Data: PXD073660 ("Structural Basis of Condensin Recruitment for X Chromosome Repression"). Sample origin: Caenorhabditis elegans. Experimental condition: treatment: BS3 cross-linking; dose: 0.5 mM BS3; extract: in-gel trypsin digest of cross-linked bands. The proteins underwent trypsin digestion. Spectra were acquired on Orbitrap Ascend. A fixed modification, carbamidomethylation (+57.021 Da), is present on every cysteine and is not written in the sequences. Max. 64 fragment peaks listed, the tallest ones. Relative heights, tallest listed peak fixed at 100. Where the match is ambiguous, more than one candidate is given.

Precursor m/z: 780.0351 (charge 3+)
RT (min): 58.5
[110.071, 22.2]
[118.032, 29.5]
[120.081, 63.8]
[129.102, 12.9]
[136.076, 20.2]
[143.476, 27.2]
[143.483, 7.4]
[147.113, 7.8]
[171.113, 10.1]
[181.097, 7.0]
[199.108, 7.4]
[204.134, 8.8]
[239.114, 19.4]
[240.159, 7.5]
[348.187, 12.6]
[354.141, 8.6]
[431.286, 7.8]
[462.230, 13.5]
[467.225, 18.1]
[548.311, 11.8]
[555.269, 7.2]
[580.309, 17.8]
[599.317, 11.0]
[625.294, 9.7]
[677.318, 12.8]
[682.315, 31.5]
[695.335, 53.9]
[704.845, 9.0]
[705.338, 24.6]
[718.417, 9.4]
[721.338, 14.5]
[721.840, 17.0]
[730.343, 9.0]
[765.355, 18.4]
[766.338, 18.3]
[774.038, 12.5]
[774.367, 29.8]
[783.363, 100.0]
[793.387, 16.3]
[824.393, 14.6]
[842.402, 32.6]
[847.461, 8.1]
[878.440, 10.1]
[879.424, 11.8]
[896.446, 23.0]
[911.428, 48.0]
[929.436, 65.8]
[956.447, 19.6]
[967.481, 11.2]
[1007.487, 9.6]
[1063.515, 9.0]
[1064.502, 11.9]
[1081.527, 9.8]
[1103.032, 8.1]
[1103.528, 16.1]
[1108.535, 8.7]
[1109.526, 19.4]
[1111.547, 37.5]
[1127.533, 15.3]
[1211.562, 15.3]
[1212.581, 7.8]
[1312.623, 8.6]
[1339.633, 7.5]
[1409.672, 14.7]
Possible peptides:
#1 HTDILDFSPTFN[Ammonia-loss]AITGYNGSGK 0.35
Observed mass: 2337.083 Da
Annotation: 110.071 (imm. H), 120.081 (imm. F), 129.102 (y1-H2O), 136.076 (imm. Y), 147.113 (y1), 171.113 (int. PT-CO), 181.097 (int. PT-H2O), 199.108 (int. PT), 204.134 (y2), 239.114 (b2), 348.187 (y4), 354.141 (b3), 462.230 (y5), 467.225 (b4), 555.269 (b10-H2O²⁺), 580.309 (b5), 625.294 (y6), 677.318 (b6-H2O), 682.315 (y7), 695.335 (b6), 705.338 (y14²⁺), 721.840 (b13²⁺), 765.355 (y8-H2O), 766.338 (y8-NH3), 774.038 (prec-H2O³⁺), 774.367 (prec-NH3³⁺), 783.363 (y8), 824.393 (b7-H2O), 842.402 (b7), 878.440 (y9-H2O), 879.424 (y9-NH3), 896.446 (y9), 911.428 (b8-H2O), 929.436 (b8), 967.481 (y10), 1064.502 (y11), 1109.526 (b10-H2O), 1127.533 (b10), 1211.562 (y12), 1312.623 (y13), 1409.672 (y14)